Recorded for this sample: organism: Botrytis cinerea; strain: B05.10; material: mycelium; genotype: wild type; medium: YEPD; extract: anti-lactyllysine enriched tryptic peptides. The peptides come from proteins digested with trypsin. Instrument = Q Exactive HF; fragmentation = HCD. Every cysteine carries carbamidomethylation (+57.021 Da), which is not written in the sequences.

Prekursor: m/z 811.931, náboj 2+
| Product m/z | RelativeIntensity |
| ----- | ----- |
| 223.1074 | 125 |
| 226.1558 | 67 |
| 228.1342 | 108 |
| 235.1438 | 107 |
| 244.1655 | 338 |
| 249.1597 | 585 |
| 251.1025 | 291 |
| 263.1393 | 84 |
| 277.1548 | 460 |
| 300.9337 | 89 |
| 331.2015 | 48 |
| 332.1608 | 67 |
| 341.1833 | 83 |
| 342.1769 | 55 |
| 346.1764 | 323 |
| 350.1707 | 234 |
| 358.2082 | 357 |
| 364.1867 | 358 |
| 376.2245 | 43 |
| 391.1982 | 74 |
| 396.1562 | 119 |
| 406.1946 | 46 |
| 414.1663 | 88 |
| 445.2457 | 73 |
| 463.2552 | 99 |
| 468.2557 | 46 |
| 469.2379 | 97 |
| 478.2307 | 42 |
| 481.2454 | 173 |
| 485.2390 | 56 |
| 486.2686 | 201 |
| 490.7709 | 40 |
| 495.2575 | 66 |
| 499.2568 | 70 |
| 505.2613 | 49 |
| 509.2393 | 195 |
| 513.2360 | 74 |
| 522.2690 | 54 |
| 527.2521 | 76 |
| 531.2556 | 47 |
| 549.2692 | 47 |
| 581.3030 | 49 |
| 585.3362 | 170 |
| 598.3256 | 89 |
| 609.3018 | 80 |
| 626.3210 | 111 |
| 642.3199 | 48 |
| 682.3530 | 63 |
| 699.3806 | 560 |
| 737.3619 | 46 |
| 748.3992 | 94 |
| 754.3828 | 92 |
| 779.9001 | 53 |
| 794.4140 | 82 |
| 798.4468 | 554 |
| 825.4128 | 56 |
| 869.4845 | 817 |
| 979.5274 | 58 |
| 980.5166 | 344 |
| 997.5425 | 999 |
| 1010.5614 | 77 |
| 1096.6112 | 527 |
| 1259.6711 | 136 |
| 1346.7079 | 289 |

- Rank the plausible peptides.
    LYSYVQAVNVQNPK [99%]

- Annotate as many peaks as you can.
  244.1655 is y2, 358.2082 is y3, 486.2686 is y4, 585.3362 is y5, 699.3806 is y6, 798.4468 is y7, 869.4845 is y8, 997.5425 is y9, 1096.6112 is y10, 1259.6711 is y11, 1346.7079 is y12, 277.1548 is b2, 364.1867 is b3, 527.2521 is b4, 626.3210 is b5, 754.3828 is b6, 825.4128 is b7, 226.1558 is y2-H2O, 341.1833 is y3-NH3, 468.2557 is y4-H2O, 469.2379 is y4-NH3, 682.3530 is y6-NH3, 980.5166 is y9-NH3, 346.1764 is b3-H2O, 509.2393 is b4-H2O, 249.1597 is a2, 499.2568 is a4, 598.3256 is a5, 223.1074 is internal-YS-CO, 228.1342 is internal-VQ, 235.1438 is internal-YV-CO, 251.1025 is internal-YS, 263.1393 is internal-YV, 332.1608 is internal-SYV-H2O, 342.1769 is internal-NVQ, 350.1707 is internal-SYV, 391.1982 is internal-YVQ, 396.1562 is internal-YSY-H2O, 414.1663 is internal-YSY, 478.2307 is internal-SYVQ, 513.2360 is internal-YSYV